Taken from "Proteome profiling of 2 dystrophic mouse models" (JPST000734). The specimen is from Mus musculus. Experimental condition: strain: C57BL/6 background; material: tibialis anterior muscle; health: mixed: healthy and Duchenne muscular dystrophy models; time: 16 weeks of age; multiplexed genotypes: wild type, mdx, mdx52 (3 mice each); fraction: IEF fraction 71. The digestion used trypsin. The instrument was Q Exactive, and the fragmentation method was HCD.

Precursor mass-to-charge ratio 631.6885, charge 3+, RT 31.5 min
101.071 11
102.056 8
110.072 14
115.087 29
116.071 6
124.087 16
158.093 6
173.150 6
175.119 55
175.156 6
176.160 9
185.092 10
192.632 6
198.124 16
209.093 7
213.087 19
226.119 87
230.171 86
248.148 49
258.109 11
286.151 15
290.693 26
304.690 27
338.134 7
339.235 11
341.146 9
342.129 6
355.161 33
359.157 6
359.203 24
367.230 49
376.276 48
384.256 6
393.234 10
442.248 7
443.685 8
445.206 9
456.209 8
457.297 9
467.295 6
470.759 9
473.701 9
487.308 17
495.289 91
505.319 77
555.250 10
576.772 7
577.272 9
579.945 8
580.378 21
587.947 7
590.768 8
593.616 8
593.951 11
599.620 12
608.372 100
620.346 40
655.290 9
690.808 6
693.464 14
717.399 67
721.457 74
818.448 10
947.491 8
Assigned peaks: 101.07 imm. Q | 102.06 imm. E | 110.07 imm. H | 185.09 internal PD-CO | 198.12 internal PQ-CO | 213.09 internal PD | 226.12 internal PQ | 230.17 cleaved tag | 248.15 b2^2 | 258.11 internal QE | 304.69 b3^2 | 339.24 a1 | 341.15 internal QET-H2O | 342.13 internal PDE | 355.16 internal PQE | 359.16 internal QET | 359.20 y4^2 | 367.23 b1 | 376.28 y1 | 456.21 internal PQET | 467.30 a2 | 487.31 y2-H2O | 495.29 b2 | 505.32 y2 | 580.38 a3 | 608.37 b3 | 620.35 y3 | 693.46 a4 | 717.40 y4 | 721.46 b4 | 818.45 y5 | 947.49 y6
Match: (tmt)-HQLLPQETPDEK(tmt), 99%
PTMs: a TMT 6/10/11-plex tag on the N-terminus and a TMT 6/10/11-plex tag on K12; Monoisotopic mass: 1892.0409 Da; Precursor error: +1.5 ppm; Intensity explained: 75%; Bond coverage: 10 of 11; From protein: Pleckstrin homology domain-containing family M member 1 (Plekhm1, Q7TSI1); Protein positions: 373-384; Organism: Mus musculus; Observed mass: 1892.044 Da; Residues the ladder does not order: P5-Q6